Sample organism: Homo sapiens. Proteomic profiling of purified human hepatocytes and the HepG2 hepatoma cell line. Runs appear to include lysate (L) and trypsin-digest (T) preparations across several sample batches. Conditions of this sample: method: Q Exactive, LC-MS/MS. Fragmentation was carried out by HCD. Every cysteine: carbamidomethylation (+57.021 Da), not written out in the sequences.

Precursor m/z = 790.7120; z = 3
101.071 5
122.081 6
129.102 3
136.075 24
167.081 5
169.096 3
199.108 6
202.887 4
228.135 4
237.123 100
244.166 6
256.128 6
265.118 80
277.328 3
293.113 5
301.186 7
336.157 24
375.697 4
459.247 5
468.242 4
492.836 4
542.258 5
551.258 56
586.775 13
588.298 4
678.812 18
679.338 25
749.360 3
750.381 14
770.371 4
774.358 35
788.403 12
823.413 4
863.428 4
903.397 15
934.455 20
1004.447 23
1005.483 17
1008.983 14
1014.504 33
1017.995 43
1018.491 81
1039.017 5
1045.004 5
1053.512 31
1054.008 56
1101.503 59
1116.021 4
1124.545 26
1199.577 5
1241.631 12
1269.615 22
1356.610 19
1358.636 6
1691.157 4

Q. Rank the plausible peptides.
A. TYAPARQPEPSAPTEGEEASGPK (0.99)

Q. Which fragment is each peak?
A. a2 237.12, y20++ M+1 1018.49, b2 265.12, y11 1101.50, y21++ M+1 1054.01, y11++ 551.26, y20++ 1018.00, y8 774.36, b9 1014.50, y21++ 1053.51, imm(Y) 136.08, b3 336.16, y10 1004.45, b12 1269.62, y14 1356.61, y14++ 678.81, y9 903.40, y20-H2O++ 1008.98, y12++ 586.78, b7 788.40, a12 1241.63, y3 301.19, int(PT) 199.11, y2 244.17, int(PSA) 256.13, y21-NH3++ 1045.00, imm(Q) 101.07, y11-H2O++ 542.26, y6 588.30, int(AP) 169.10, y1-H2O 129.10

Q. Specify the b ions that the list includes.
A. b2, b3, b7, b9 and b12.